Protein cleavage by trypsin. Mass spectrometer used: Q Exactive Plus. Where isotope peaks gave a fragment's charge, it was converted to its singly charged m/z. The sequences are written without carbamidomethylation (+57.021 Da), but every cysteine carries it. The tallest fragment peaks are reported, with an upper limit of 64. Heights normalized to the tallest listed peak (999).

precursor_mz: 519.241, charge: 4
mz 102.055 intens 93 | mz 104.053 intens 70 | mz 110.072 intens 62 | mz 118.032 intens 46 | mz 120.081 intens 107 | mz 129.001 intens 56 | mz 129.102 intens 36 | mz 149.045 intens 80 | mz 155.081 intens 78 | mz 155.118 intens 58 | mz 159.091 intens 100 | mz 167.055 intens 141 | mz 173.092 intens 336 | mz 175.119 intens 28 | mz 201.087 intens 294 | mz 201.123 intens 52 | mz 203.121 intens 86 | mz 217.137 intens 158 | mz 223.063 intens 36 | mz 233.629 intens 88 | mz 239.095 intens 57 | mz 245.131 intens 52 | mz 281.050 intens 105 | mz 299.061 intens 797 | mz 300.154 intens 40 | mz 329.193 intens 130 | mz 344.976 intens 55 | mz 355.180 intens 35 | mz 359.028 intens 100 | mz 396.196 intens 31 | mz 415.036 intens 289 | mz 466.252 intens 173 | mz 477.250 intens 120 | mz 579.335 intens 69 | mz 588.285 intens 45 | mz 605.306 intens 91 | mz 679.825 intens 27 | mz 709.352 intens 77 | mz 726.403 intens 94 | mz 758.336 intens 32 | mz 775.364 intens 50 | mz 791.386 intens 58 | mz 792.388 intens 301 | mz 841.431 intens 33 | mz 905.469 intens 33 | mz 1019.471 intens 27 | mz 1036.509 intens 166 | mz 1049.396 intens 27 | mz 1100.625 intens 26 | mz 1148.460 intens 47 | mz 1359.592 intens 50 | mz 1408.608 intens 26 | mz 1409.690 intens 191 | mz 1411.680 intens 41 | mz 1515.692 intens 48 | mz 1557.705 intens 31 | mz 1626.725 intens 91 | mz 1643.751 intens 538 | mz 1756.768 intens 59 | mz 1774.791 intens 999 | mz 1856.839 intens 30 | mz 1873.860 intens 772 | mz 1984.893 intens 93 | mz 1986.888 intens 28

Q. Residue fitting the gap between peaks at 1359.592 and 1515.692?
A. It works out to 156.100, which fits arginine (R) (residue mass 156.101).

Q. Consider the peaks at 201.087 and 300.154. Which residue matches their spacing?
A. Peak-to-peak difference 99.067; matches valine (V), residue mass 99.068.

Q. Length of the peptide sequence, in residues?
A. 17 amino acid residues.

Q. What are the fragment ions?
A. 1774.79 -> y14 | 1873.86 -> y15 | 1643.75 -> y13 | 173.09 -> a2 | 201.09 -> b2 | 466.25 -> y4 | 329.19 -> y3 | 120.08 -> immonium F | 726.40 -> y6 | 102.06 -> immonium E | 1984.89 -> y16-H2O | 1626.73 -> y13-NH3 | 233.63 -> y4 2+ | 155.08 -> int. GP | 104.05 -> immonium M | 579.34 -> y5 | 110.07 -> immonium H | 1756.77 -> y14-H2O | 1359.59 -> y11 | 1515.69 -> y12 | 300.15 -> b3 | 841.43 -> y7 | 1856.84 -> y15-NH3 | 175.12 -> y1

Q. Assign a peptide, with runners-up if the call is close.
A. AEVMQRPCTCDFLHGPR [0.99]